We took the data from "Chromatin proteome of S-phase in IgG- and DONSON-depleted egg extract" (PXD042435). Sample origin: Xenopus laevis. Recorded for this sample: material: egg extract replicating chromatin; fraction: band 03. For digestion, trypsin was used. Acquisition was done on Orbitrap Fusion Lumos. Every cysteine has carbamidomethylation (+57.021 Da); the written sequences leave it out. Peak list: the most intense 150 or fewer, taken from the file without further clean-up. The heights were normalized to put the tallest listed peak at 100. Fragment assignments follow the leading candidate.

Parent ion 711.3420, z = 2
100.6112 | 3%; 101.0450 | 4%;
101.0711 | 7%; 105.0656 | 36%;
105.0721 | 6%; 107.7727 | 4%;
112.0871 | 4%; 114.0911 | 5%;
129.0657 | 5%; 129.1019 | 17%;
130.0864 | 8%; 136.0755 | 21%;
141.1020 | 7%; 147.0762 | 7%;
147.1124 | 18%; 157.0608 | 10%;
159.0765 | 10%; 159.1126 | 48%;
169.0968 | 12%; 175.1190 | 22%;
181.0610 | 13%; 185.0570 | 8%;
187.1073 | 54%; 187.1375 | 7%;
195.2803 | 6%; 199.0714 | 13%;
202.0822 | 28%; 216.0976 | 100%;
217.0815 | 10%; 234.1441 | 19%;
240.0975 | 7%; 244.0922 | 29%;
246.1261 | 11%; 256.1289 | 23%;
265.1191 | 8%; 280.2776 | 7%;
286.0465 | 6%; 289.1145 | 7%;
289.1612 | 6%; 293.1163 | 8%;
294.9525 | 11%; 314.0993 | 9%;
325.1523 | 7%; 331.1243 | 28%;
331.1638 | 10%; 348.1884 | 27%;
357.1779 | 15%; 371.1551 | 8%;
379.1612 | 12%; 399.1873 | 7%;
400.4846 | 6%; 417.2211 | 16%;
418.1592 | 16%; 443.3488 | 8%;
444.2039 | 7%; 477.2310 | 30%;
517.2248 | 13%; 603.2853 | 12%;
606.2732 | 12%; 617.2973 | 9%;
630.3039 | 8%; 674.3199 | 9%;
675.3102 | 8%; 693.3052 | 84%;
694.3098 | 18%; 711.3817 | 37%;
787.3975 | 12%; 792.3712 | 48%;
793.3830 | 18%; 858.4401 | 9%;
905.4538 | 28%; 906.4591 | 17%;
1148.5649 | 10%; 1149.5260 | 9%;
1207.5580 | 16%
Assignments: y1 147.1124; y2 234.1441; y3 348.1884; y4 477.2310; y5 606.2732; y6 693.3052; y7 792.3712; y8 905.4538; b2 187.1073; b5 517.2248; b6 630.3039; y1-H2O 129.1019; y1-NH3 130.0864; y3-NH3 331.1638; b2-H2O 169.0968; b3-H2O 256.1289; b4-NH3 371.1551; a2 159.1126; int(SE-H2O) 199.0714; int(SN) 202.0822; int(NE-CO) 216.0976; int(SE) 217.0815; int(NE) 244.0922; int(SSN) 289.1145; int(SNE) 331.1243; int(NEL) 357.1779; int(SSNE) 418.1592; y6 isotope 694.3098; y8 isotope 906.4591
Peptide: VSSNELVSEENSK
Probability correct: 0.99
Modifications: none
Monoisotopic mass: 1420.6682 Da
Mass error: +0.9 ppm
From protein: Nuclear mitotic apparatus protein 1 S homeolog isoform X1 (numa1.S, A0A1L8HBI9)
Location: 714-726
Protein's organism: Xenopus laevis
Order taken from the database: V1-S2, S3-E5